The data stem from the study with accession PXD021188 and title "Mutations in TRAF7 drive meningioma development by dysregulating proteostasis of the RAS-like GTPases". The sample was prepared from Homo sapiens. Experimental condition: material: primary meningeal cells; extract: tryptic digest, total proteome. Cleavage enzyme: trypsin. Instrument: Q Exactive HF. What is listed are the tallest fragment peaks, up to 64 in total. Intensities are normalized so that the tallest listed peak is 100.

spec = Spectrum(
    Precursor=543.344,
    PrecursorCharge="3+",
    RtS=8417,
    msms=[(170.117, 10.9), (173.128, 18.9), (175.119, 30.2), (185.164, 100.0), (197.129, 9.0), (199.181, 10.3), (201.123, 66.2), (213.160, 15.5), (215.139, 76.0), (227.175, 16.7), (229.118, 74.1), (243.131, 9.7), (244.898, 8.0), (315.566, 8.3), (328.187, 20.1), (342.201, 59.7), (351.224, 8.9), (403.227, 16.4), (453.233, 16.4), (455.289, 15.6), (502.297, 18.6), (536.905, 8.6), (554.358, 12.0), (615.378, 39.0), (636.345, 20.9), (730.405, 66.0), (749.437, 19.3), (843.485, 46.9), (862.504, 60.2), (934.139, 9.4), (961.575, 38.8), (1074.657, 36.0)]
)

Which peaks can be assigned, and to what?
* 185.164 = a2
* 213.160 = b2
* 328.187 = b3
* 342.201 = int. DLL
* 455.289 = int. DLLL
* 554.358 = b5
* 636.345 = y5
* 749.437 = y6
* 862.504 = y7
* 961.575 = y8
* 1074.657 = y9

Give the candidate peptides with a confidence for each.
LVDLLLVLLFEGRK [confident]

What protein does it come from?
E3 ubiquitin-protein ligase HECTD1 (HECTD1, Q9ULT8), residues 323 to 336.

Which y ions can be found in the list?
y5, y6, y7, y8 and y9.

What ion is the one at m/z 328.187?
For m/z 328.187, the assignment is b3: the first 3 residues (LVD), charge 1+.

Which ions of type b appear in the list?
b2, b3 and b5.